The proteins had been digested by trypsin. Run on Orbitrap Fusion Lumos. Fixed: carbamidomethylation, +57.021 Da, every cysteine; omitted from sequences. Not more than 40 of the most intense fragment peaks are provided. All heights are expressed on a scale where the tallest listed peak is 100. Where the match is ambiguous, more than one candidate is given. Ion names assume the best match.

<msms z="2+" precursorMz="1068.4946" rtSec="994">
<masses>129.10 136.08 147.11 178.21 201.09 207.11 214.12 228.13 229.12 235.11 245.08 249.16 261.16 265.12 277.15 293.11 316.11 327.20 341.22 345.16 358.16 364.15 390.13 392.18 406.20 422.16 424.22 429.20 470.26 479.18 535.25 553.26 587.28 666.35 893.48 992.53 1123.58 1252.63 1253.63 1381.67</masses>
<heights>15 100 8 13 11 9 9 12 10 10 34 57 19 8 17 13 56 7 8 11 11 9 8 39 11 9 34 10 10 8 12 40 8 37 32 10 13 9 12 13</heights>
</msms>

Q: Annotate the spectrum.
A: 136.08: imm(Y) | 249.16: a2 | 316.11: DEA internal | 553.26: y4 | 392.18: b3 | 666.35: y5 | 245.08: DE internal | 424.22: y3 | 893.48: y7 | 261.16: y2 | 277.15: b2 | 129.10: y1-H2O | 1381.67: y11 | 1123.58: y9 | 293.11: YE internal | 535.25: y4-H2O | 228.13: NI internal | 358.16: LDE internal | 345.16: MVN internal | 406.20: IEY internal | 201.09: EA internal | 235.11: AY internal | 992.53: y8 | 229.12: LD internal | 470.26: NIIE internal | 429.20: LDEA internal | 422.16: YEE internal | 1252.63: y10 | 214.12: VN internal | 207.11: AY-CO internal | 364.15: EAY internal | 390.13: EEM internal | 479.18: DEAY internal | 341.22: NII internal | 147.11: y1 | 265.12: YE-CO internal | 327.20: VNI internal

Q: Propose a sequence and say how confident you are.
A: YLDEAYEEMVNIIEYNK (confidence 99%)

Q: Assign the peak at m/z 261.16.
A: The signal at m/z 261.16 is annotated y2: the last 2 residues (NK), charge 1+.

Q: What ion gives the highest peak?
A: The peak at m/z 136.08 is assigned to imm(Y), which represents the immonium ion of tyrosine.

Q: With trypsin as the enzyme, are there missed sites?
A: None were missed.

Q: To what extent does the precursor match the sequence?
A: theoretical_mz=1068.4957; error=-1.0 ppm.